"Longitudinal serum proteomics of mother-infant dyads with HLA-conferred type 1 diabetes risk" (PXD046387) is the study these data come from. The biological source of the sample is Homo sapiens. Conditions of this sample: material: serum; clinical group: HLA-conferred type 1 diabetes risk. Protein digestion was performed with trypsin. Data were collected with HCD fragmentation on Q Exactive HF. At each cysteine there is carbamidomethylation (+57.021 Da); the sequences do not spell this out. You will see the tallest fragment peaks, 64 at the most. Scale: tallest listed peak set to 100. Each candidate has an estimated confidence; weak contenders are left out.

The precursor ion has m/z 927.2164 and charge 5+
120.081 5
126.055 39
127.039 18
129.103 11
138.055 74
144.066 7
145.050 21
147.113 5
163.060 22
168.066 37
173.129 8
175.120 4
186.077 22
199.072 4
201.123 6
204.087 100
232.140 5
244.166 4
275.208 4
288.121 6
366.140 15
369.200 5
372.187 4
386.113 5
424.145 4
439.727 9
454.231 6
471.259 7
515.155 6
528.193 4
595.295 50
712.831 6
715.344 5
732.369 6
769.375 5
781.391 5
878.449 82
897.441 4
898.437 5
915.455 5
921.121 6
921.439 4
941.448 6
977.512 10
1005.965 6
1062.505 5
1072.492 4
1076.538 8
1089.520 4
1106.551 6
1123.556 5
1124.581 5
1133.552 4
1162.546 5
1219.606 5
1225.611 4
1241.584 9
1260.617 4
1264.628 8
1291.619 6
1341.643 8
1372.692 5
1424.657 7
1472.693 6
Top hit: unassigned